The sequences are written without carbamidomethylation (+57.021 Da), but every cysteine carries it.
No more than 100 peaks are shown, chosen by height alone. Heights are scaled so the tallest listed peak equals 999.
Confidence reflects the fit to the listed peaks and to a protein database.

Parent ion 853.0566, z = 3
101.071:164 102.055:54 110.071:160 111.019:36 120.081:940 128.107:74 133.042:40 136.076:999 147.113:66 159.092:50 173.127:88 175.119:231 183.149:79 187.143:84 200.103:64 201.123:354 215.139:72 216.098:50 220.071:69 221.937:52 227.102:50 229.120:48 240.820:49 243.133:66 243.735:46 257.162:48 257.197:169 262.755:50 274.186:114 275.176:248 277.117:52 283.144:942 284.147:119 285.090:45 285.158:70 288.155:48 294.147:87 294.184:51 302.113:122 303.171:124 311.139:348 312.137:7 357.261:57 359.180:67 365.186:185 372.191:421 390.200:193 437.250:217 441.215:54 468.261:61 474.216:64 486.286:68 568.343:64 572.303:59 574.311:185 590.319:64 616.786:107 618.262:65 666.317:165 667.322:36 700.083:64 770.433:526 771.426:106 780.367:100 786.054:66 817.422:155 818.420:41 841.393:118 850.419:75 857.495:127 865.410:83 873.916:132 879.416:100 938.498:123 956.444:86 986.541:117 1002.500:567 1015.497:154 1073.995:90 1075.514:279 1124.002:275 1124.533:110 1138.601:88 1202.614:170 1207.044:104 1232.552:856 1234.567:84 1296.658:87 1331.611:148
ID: FYTDDGIWDIVGCNMPVHYVR, 99%
Modifications: only the fixed ones | Chemical formula: C116H165N29O33S2 | Monoisotopic mass: 2556.1566 Da | Precursor error: -3.4 ppm | Backbone bonds with an ion: 10 of 20 | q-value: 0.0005 | Measured neutral mass: 2556.148 Da
Fragment annotation: 175.119 -> y1, 274.186 -> y2, 437.250 -> y3, 574.311 -> y4, 770.433 -> y6, 1015.497 -> y8, 1232.552 -> y10, 616.786 -> y10^2+, 1331.611 -> y11, 666.317 -> y11^2+, 780.367 -> y13^2+, 1124.002 -> y19^2+, 311.139 -> b2, 257.162 -> y2-NH3, 283.144 -> a2, 302.113 -> internal WD, 110.071 -> imm H, 120.081 -> imm F, 133.042 -> imm C(cam), 136.076 -> imm Y, 159.092 -> imm W, 284.147 -> a2 13C

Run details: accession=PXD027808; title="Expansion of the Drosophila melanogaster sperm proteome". Derived from Drosophila melanogaster. Proteomic analysis of sperm isolated from seminal vesicles of Drosophila melanogaster males to expand the sperm proteome. Sperm came from 7-day-old virgin and mated males, about 300 males pooled per replicate, with two biological replicates per condition planned. Sample conditions: strain: w1118; material: sperm from seminal vesicles; time: 7 days old; medium: cornmeal medium. enzyme=trypsin. The mass spectrometer was Q Exactive.